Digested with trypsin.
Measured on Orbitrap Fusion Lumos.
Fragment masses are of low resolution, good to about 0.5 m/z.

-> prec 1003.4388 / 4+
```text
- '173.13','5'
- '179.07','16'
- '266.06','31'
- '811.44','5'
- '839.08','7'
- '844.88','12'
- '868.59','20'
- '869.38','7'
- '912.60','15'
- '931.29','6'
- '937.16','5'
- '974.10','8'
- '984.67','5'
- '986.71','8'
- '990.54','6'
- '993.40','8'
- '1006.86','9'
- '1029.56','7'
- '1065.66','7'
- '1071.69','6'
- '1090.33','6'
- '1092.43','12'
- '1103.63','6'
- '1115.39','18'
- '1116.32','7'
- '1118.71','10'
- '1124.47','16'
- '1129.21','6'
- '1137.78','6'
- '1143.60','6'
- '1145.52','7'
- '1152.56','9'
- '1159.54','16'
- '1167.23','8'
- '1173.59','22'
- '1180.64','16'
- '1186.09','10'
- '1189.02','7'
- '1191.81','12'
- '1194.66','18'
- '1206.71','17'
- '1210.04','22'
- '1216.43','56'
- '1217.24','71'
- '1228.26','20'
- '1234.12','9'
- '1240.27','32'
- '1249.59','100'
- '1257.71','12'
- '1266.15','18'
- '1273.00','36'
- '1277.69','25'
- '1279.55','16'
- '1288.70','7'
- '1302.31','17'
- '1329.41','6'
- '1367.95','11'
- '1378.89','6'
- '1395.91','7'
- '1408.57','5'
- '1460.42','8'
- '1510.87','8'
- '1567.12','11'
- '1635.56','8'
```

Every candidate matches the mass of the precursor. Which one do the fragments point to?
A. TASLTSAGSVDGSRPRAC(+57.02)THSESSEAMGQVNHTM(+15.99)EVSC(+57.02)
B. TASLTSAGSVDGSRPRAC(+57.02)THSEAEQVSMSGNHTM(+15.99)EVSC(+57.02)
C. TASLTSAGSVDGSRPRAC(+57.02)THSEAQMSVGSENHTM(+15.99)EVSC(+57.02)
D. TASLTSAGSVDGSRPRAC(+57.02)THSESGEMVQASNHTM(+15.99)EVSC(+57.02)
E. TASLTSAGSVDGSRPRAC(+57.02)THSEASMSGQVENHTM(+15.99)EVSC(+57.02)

A
b and y ion matches: 29 for A, 19 for B, 18 for C, 19 for D and 19 for E.

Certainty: confident, 98%
Ion assignments: {"173.13": "b2", "179.07": "y1", "266.06": "y2", "844.88": "b25+++", "868.59": "b26+++", "931.29": "b28+++", "974.10": "b29+++", "990.54": "b11", "993.40": "y8", "1006.86": "b20++ or b30+++", "1029.56": "b12-H2O", "1092.43": "y9", "1115.39": "b22++", "1124.47": "b33+++", "1216.43": "b35+++", "1249.59": "b36+++", "1257.71": "b25-H2O++", "1277.69": "y11", "1302.31": "b26++", "1367.95": "b27++", "1408.57": "y12", "1460.42": "b29++", "1567.12": "b31++", "1635.56": "b32++"}